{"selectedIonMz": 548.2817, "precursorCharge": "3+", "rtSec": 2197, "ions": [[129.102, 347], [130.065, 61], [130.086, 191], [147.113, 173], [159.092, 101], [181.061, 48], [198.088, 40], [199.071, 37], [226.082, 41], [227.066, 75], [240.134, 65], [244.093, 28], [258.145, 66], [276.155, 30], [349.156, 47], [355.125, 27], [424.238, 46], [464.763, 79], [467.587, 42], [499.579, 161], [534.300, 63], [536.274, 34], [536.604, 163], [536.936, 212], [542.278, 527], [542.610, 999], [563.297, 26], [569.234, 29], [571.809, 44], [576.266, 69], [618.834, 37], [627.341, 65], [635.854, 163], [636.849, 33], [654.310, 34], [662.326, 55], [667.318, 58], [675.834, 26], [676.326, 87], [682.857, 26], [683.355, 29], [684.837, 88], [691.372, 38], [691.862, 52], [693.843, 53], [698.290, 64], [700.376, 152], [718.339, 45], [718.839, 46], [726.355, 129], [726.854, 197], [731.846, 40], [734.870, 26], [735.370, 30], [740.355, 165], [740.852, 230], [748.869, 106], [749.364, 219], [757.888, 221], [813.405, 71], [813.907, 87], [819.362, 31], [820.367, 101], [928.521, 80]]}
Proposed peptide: QDEWRPAERVTQK
Certainty: near certain
Also possible: -
Calculated mass: 1641.8223 Da
Error: +0.6 ppm
Species: Trichoplusia ni
Peak assignments:
y1+ 147.113
y8+ 928.521
y8++ 464.763
y10++ 635.854
y10+++ 424.238
y11++ 700.376
y12++ 757.888
b2+ 244.093
b11++ 684.837
b12++ 748.869
y1-H2O+ 129.102
y1-NH3+ 130.086
y2-NH3+ 258.145
y9-NH3++ 534.300
y10-NH3++ 627.341
y11-H2O++ 691.372
y11-NH3++ 691.862
b2-H2O+ 226.082
b2-NH3+ 227.066
b3-H2O+ 355.125
b5-NH3+ 698.290
b5-H2O++ 349.156
b9-NH3++ 576.266
b11-H2O++ 675.834
b11-NH3++ 676.326
b12-NH3++ 740.355
p-H2O+++ 542.278
p-NH3+++ 542.610
Imm-W 159.092
b12-NH3++ iso1 740.852

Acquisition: The sample analysed here came from Trichoplusia ni. Sample details: strain: High Five cells; material: purified recombinant human UBR4/KCMF1/CALM1 complex with copurified insect proteins; extract: HisTrap affinity and size-exclusion purification. Peptides were produced with trypsin as the protease. Data were collected with HCD fragmentation on Orbitrap Exploris 480.